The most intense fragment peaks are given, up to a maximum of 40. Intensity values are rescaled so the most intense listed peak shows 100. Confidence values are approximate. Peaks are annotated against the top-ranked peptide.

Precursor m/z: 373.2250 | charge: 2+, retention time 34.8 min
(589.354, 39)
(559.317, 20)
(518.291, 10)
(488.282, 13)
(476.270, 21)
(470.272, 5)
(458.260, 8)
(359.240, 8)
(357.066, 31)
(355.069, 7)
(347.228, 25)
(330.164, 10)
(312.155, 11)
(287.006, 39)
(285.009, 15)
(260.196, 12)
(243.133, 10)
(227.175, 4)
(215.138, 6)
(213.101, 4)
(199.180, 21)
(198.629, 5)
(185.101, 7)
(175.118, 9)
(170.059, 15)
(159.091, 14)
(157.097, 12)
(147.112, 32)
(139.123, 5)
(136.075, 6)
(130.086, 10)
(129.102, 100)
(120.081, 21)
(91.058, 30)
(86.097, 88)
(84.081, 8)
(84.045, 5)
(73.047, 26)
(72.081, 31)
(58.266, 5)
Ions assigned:
147.112,y1
260.196,y2
347.228,y3
476.270,y4
589.354,y5
157.097,b2
130.086,y1-17
458.260,y4-18
129.102,a2
215.138,int IE-28
243.133,int IE
312.155,int IES-18
330.164,int IES
72.081,V immonium
84.045,E-18 immonium
84.081,K-17 immonium
86.097,L/I immonium
First choice: GVIESLK, 99%
Monoisotopic mass: 744.4382 Da; Mass error: -3.6 ppm; Intensity explained: 57%; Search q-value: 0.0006; Order not shown by the fragments: G1-V2

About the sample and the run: Organism of origin: Schistosoma mansoni. Sample conditions: material: esophageal fragment of adult worm; time: adult, 45 days after mouse infection. Proteins were cut into peptides with trypsin. Data acquired on Q Exactive HF.